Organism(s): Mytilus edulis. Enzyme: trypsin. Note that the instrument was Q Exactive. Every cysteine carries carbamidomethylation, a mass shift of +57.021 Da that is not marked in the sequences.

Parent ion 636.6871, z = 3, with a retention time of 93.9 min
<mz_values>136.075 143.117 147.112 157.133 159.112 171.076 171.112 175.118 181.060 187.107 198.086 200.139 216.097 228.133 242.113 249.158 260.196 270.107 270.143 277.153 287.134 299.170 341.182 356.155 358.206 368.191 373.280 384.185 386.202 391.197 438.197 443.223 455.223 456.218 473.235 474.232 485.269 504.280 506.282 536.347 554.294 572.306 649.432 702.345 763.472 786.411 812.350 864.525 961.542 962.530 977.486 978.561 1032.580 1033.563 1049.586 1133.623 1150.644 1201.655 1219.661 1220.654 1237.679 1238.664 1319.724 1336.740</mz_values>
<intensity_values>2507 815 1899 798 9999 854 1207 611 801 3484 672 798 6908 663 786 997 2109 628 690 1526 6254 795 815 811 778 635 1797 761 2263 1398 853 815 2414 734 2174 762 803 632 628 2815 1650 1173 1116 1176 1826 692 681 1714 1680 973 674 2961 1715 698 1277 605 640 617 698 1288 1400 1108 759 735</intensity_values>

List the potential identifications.
1. SVSQAVVSTANTNLYLIK [confident]

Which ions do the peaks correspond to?
| m/z | ion |
|---|---|
| 136.075 | imm. Y |
| 143.117 | internal AV-CO |
| 147.112 | y1+ |
| 159.112 | a2+ |
| 171.112 | internal AV |
| 187.107 | b2+ |
| 198.086 | internal SQ-H2O |
| 200.139 | internal NL-CO |
| 216.097 | internal SQ |
| 228.133 | internal NL |
| 249.158 | internal LY-CO |
| 260.196 | y2+ |
| 277.153 | internal LY |
| 287.134 | internal SQA |
| 299.170 | internal QAV |
| 373.280 | y3+ |
| 384.185 | b4-H2O+ |
| 386.202 | internal VSQA |
| 391.197 | internal NLY |
| 443.223 | internal NTNL |
| 455.223 | b5-H2O+ |
| 473.235 | b5+ |
| 504.280 | internal NLYL |
| 536.347 | y4+ |
| 554.294 | b6-H2O+ |
| 572.306 | b6+ |
| 649.432 | y5+ |
| 763.472 | y6+ |
| 864.525 | y7+ |
| 961.542 | y8-NH3+ |
| 978.561 | y8+ |
| 1032.580 | y9-NH3+ |
| 1049.586 | y9+ |
| 1133.623 | y10-NH3+ |
| 1150.644 | y10+ |
| 1219.661 | y11-H2O+ |
| 1220.654 | y11-NH3+ |
| 1237.679 | y11+ |
| 1319.724 | y12-NH3+ |
| 1336.740 | y12+ |

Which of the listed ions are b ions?
b2, b5 and b6.

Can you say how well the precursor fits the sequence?
+1.6 ppm, based on a calculated m/z of 636.6861.

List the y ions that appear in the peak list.
y1, y2, y3, y4, y5, y6, y7, y8, y9, y10, y11 and y12.